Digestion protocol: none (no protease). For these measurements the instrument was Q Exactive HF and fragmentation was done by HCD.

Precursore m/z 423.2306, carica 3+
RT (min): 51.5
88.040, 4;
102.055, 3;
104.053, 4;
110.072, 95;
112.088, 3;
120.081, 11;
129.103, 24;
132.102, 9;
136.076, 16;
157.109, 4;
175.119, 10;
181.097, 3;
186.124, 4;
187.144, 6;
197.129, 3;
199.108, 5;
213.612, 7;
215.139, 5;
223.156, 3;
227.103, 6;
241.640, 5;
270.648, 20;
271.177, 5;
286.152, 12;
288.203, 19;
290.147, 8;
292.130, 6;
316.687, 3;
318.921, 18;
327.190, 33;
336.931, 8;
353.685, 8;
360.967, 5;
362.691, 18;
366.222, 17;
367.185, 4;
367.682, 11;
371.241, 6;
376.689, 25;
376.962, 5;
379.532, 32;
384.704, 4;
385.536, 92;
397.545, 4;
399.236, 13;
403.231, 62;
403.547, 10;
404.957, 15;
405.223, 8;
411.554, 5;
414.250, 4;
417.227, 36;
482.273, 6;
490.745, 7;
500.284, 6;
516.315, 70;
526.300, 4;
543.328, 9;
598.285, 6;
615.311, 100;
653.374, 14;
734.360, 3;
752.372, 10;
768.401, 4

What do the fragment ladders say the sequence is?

Precursor m/z = 423.2306, charge = 3+, neutral mass = 1266.670 Da.

y series (read from the C-terminus; start 19.018, water plus a proton):
y1 132.102: +113.084 = L/I
y2 288.203: +156.101 = R
y3 403.231: +115.028 = D
y4 516.315: +113.084 = L/I
y5 653.374: +137.059 = H
y6 768.401: +115.027 = D
Last y ion to MH+: 499.28 = a gap of unknown composition

b series (read from the N-terminus; start 1.007, a proton):
b2 286.152: +285.145 = a mass that would fit E + R, or V + W
b3 399.236: +113.084 = L/I
b4 500.284: +101.048 = T
b5 615.311: +115.027 = D
b6 752.372: +137.061 = H

The steps fix (285.145 Da)LTDHLDRL, where a mass stands for residues that they leave open. Mass does not tell L from I, so L stands for either.

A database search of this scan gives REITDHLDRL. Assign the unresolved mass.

The gap of 285.145 is RE, calculated 285.144.
Peptide mass: 1266.668 Da (calculated).

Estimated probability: 0.99
Matched peaks:
  132.102 y1
  288.203 y2
  403.231 y3
  516.315 y4
  653.374 y5
  327.190 y5²⁺
  768.401 y6
  384.704 y6²⁺
  286.152 b2
  399.236 b3
  500.284 b4
  615.311 b5
  752.372 b6
  376.689 b6²⁺
  490.745 b8²⁺
  271.177 y2-NH3
  482.273 b4-H2O
  241.640 b4-H2O²⁺
  598.285 b5-NH3
  734.360 b6-H2O
  367.682 b6-H2O²⁺
  371.241 a3
  417.227 precursor-H2O³⁺
  187.144 internal-IT-CO
  197.129 internal-IT-H2O
  215.139 internal-IT
  88.040 D immonium
  102.055 E immonium
  110.072 H immonium
  112.088 R-NH3 immonium